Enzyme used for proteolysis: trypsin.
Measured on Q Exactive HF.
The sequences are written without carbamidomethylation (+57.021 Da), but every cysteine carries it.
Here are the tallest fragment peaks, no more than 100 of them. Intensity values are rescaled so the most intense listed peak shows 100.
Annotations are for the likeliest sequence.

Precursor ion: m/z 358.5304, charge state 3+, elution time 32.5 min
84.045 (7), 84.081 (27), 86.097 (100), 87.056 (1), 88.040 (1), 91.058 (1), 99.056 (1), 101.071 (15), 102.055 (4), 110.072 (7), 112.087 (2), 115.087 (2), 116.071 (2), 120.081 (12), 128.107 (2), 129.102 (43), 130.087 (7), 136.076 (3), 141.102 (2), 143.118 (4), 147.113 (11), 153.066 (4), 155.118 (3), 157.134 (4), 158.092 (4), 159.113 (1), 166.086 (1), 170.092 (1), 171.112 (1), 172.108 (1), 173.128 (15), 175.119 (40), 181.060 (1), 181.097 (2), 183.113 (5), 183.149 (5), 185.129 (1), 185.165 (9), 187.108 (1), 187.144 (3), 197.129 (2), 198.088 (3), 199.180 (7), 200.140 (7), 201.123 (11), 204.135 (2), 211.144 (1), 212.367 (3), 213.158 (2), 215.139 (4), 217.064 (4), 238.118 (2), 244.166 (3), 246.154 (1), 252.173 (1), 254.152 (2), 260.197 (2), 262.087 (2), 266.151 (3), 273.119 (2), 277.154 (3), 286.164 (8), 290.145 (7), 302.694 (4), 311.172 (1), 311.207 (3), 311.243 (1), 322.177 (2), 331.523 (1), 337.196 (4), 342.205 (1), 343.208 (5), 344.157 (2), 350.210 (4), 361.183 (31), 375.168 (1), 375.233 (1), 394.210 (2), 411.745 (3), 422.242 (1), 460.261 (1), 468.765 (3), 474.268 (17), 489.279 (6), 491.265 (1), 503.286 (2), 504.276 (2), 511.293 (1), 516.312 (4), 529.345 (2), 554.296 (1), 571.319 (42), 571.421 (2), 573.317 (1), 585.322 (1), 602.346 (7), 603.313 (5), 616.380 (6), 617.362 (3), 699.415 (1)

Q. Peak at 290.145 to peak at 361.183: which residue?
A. The gap equals 71.038 and corresponds to alanine (A), which has a residue mass of 71.037.

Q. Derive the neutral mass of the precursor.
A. The calculation (m/z − 1.00728) × 3 returns 1072.569 Da.

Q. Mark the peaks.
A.
- 84.081: imm K-NH3
- 86.097: imm L/I
- 87.056: imm N
- 88.040: imm D
- 112.087: imm R-NH3
- 157.134: LA-CO internal
- 158.092: y1-NH3
- 175.119: y1
- 181.097: y3^2
- 183.149: PL-CO internal
- 185.129: LA internal
- 198.088: b2-CH4SO
- 211.144: PL internal
- 262.087: b2
- 273.119: y2-NH3
- 277.154: y5-H2O^2
- 286.164: y5^2
- 290.145: y2
- 311.172: b3-CH4SO
- 337.196: parent-CH4SO^3
- 344.157: y3-NH3
- 350.210: y6^2
- 361.183: y3
- 375.168: b3
- 474.268: y4
- 554.296: y5-NH3
- 571.319: y5
- 699.415: y6

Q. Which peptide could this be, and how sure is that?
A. M(ox)NIKPLADR - 99%

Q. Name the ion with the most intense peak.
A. The identity of the m/z 86.097 peak is imm L/I: the immonium ion of leucine or isoleucine.

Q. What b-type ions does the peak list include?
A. b2 and b3.

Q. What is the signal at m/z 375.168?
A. m/z 375.168 is identified as b3, representing the first 3 residues (MNI), charge 1+.

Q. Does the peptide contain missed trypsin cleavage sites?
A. No missed sites.